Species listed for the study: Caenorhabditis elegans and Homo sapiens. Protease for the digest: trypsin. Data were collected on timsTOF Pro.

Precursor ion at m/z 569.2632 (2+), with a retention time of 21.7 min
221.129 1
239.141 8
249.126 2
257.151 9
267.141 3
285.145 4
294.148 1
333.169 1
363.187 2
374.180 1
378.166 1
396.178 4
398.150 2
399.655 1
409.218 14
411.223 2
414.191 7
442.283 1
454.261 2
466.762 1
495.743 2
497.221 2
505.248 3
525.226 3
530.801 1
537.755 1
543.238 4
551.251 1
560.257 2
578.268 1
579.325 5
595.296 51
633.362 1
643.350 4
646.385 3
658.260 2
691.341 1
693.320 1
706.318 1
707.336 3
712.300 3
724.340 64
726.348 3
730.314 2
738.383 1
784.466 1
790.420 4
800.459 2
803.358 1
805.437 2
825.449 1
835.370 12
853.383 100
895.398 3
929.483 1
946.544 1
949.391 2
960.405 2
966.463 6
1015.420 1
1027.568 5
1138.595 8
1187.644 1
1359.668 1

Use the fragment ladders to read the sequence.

The precursor, m/z 569.2632 with charge state 2+, has neutral mass 1136.512 Da.

y series (read from the C-terminus; start 19.018, water plus a proton):
y 409.218: +390.200 = a gap (residues unknown)
y 595.296: +186.078 = W
y 724.340: +129.044 = E
y 853.383: +129.043 = E
y 966.463: +113.080 = L/I
Remainder from the last y ion to MH+: 171.06 = tentatively G + N, order unknown

b series, read from the N-terminus, beginning at a proton (1.007):
b2 285.145: +284.138 = tentatively F + H, order unknown
b3 414.191: +129.046 = E
b4 543.238: +129.047 = E

The steps fix [gap 171.06]LEEW[gap 390.200], where a mass stands for residues that they leave open. L is written for L/I.

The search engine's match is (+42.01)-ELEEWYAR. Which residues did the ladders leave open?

The gap of 171.06 is (+42.01)-E, calculated 171.053.
The gap of 390.200 is YAR, calculated 390.202.
Its calculated mass is 1136.514 Da, and the precursor gives 1136.512.

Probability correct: 0.85
Fragment annotation:
257.15  a2
285.15  b2
396.18  b3-H2O
409.22  y3
414.19  b3
525.23  b4-H2O
543.24  b4
560.26  precursor-H2O(2+)
578.27  y4-NH3
595.30  y4
706.32  y5-H2O
724.34  y5
835.37  y6-H2O
853.38  y6
966.46  y7